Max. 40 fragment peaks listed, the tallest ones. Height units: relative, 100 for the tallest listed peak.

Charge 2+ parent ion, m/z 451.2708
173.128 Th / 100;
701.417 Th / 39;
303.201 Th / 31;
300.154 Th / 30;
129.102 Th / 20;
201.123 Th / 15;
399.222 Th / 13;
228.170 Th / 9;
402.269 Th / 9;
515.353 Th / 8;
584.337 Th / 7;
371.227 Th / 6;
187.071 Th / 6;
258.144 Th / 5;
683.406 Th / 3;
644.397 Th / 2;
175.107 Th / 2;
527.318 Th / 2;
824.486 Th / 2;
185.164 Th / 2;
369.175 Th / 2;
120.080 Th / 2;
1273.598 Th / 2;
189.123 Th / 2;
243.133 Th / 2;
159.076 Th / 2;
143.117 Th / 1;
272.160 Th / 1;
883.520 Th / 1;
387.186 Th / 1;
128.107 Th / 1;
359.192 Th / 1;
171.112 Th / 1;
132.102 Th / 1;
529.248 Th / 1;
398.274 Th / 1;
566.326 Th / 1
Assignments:
143.117 int LG-CO
159.076 int GE-CO
171.112 int LG
173.128 a2
175.107 y2
187.071 int GE
201.123 b2
228.170 int VK
243.133 int EL
258.144 b3
300.154 int LGE
303.201 y3
359.192 a4
369.175 b4-H2O
387.186 b4
398.274 int LVKG
399.222 int GELV
402.269 y4
515.353 y5
644.397 y6
683.406 y7-H2O
701.417 y7
Possible peptides:
1. SLGELVKGV, 99%
Error: -1.1 ppm | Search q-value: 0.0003 | Protein: Piezo-type mechanosensitive ion channel component 1 (PIEZO1, Q92508) | Position in protein: 567-575 | Measured neutral mass: 900.527 Da

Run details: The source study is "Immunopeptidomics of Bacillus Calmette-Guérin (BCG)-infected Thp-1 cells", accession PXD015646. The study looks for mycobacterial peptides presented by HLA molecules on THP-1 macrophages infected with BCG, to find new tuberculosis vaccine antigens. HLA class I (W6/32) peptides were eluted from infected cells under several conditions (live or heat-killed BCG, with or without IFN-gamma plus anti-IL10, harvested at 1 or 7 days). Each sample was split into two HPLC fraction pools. The sample: organism: Homo sapiens infected with Mycobacterium bovis BCG; strain: THP-1; material: macrophage-like cells (PMA-differentiated); treatment: infection with BCG-GFP; extract: HLA class I-bound peptides (W6/32 immunoprecipitation); fraction: pooled odd HPLC fractions. These peptides were analyzed without prior protease digestion. The experiment used Orbitrap Fusion Lumos as its mass spectrometer.